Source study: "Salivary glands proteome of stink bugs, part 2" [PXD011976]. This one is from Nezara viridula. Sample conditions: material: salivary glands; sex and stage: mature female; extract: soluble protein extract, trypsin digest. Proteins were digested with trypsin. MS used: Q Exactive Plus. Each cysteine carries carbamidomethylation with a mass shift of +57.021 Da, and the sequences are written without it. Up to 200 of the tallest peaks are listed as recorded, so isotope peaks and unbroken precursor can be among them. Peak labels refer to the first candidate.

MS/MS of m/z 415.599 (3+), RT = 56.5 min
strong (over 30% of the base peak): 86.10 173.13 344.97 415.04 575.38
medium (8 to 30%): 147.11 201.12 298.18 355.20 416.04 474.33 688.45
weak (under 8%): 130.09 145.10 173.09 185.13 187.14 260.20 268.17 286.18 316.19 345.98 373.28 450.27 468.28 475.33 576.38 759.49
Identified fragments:
m/z 147.11: y1 +K
m/z 260.20: y2 +L
m/z 373.28: y3 +L
m/z 187.14: y3²⁺
m/z 474.33: y4 +T
m/z 575.38: y5 +T
m/z 688.45: y6 +I
m/z 759.49: y7 +A
m/z 201.12: b2 +SI
m/z 130.09: y1-NH3
m/z 355.20: b4-H2O
m/z 468.28: b5-H2O
m/z 173.13: a2
m/z 145.10: internal-AT-CO
m/z 173.09: internal-AT
m/z 185.13: internal-IA
m/z 268.17: internal-IAT-H2O
m/z 286.18: internal-IAT
m/z 298.18: internal-ITT-H2O
m/z 316.19: internal-ITT
m/z 86.10: immonium L/I
m/z 576.38: y5 isotope
Proposed peptide: SIATLAITTLLK
Probability: 99%
Elemental formula: C57H105N13O17 | Monoisotopic mass: 1243.7751 Da | Share of listed intensity explained: 76% | Bonds covered: 8 of 11 | From protein: Coatomer subunit gamma (NEZAVI_LOCUS12748, A0A9P0HLX3) | Residues: 339-350 | Species: Nezara viridula | Observed mass: 1243.775 Da | Residues the ladder does not order: S1-I2, A3-L5